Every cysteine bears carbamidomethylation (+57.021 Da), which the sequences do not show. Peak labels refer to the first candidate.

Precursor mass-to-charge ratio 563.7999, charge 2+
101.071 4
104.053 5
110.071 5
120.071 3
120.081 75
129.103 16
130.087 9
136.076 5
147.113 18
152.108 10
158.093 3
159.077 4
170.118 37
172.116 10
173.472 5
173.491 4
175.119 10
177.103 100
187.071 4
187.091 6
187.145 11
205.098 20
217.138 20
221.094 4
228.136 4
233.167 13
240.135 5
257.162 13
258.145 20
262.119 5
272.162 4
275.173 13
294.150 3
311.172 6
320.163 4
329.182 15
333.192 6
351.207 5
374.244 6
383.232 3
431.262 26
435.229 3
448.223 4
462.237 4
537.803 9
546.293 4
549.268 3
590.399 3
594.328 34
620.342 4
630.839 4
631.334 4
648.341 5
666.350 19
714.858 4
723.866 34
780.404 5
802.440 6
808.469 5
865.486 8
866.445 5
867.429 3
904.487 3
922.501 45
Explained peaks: y1 at 147.113; y2 at 275.173; y3 at 374.244; y4 at 431.262; y5 at 594.328; y6 at 808.469; y7 at 865.486; y8 at 922.501; b2 at 205.098; b3 at 262.119; y1-H2O at 129.103; y1-NH3 at 130.087; y2-H2O at 257.162; y2-NH3 at 258.145; a2 at 177.103; int(YG) at 221.094; int(VQ) at 228.136; int(GK(+86.04)) at 272.162; int(YGV) at 320.163; int(GGK(+86.04)) at 329.182; int(GK(+86.04)Y) at 435.229; int(YGVQ) at 448.223; immonium Q at 101.071; immonium F at 120.081; immonium Y at 136.076
Candidate: GFGGK(+86.04)YGVQK (90%)
Mods: hydroxyisobutyrylation on K5 | Monoisotopic mass: 1125.5819 Da | Intensity explained: 61% | Bond coverage: 8 of 9 | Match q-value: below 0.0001 | Protein match: Src substrate cortactin (Cttn, Q60598) | Residues: 305-314 | Species: Mus musculus | Order not fixed by the main ion series: G1-F2

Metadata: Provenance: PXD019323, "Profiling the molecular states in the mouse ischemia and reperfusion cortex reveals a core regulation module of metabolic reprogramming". The sample is from Mus musculus. Enzyme used for proteolysis: trypsin. Tandem mass spectra were obtained on Q Exactive Plus by means of HCD fragmentation.